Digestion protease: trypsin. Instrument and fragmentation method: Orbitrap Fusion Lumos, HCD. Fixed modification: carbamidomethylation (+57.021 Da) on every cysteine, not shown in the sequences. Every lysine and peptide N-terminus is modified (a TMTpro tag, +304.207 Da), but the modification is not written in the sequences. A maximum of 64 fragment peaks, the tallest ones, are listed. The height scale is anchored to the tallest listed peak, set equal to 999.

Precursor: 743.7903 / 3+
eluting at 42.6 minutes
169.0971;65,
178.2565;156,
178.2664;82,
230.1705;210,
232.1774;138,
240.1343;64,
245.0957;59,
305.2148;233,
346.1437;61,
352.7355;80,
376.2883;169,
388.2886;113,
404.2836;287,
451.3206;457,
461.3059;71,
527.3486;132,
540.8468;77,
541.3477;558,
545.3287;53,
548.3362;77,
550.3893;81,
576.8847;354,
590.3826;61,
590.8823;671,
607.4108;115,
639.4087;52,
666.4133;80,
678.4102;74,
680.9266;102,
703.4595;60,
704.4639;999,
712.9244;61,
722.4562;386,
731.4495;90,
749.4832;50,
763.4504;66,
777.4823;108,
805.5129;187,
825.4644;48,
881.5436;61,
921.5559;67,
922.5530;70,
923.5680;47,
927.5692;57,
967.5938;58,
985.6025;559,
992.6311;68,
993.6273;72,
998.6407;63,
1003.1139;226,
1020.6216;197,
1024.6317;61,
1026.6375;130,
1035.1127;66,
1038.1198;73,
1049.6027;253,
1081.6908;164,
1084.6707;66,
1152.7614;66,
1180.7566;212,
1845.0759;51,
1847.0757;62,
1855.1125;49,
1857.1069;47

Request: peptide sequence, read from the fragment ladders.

The precursor at m/z 743.7903 with charge 3+ has a neutral mass of 2228.349 Da.

y-ion series, C-terminus onward, starting at 19.018 (water plus a proton):
y1 451.3206: +432.3028 = K(+304.21)
y2 550.3893: +99.0687 = V
y3 607.4108: +57.0215 = G
y4 704.4639: +97.0531 = P
y5 805.5129: +101.0490 = T
y7 1049.6027: +244.0898 = possibly M(+15.99) + P (order not shown)
How far from the last y ion to MH+? 1179.75 = a gap that this step does not resolve

b ions: N-terminus first, starting mass one proton (1.007):
b1 404.2836: +403.2763 = V with the terminal +304.21
b2 461.3059: +57.0223 = G
b3 548.3362: +87.0303 = S
b5 1081.6908: +533.3546 = possibly K(+304.21) + T (order not shown)
b6 1180.7566: +99.0658 = V

From these steps alone: VGS[533.3546]V[244.0898]TPGVK.

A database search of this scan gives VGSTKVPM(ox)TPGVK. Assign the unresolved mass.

533.3546 = TK(tmtpro) (calculated 533.350)
244.0898 = PM(ox) (calculated 244.088)
The peptide's calculated mass is 2228.338 Da.

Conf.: 0.99
Assigned peaks: y4 at 704.46; b6++ at 590.88; y7-CH4SO at 985.60; b5++ at 541.35; y1 at 451.32; prec-CH4SO+++ at 722.46; b1 at 404.28; y7 at 1049.60; intact tag at 305.21; b6 at 1180.76; y5 at 805.51; a1 at 376.29; b5 at 1081.69; y3 at 607.41; y2 at 550.39; y4++ at 352.74; b3 at 548.34; int. GSTK at 678.41; b2 at 461.31; y8-CH4SO at 1084.67; a6 at 1152.76; b9++ at 763.45; int. PM(ox)T at 346.14; y3-NH3 at 590.38; b8++ at 712.92; int. PM(ox) at 245.10; b7++ at 639.41